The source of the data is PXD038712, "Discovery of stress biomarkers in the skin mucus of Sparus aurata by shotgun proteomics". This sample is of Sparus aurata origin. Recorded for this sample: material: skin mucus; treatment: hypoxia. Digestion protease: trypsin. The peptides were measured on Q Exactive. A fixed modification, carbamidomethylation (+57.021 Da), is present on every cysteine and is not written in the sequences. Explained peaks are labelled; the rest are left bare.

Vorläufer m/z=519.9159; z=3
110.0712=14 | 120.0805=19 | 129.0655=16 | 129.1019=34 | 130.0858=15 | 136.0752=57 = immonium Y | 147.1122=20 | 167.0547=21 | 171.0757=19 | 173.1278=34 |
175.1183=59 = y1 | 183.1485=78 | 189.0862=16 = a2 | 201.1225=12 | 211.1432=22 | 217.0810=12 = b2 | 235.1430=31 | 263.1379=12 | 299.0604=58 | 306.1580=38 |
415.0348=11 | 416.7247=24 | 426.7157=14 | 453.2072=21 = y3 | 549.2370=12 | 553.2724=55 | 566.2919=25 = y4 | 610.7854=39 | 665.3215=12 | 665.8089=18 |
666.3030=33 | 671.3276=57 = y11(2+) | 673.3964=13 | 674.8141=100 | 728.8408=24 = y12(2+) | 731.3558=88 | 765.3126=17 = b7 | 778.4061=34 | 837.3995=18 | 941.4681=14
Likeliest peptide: TDGGRYDVQLYDR, probability 0.99
Modifications: none | Molecular formula: C66H100N20O24 | Mass error: +2.5 ppm | Intensity explained: 24% | Cleavages seen: 6 of 12 | Taxon: Sparus aurata | Observed mass: 1556.726 Da | Order taken from the database: G3-D7, V8-Q9, Y11-D12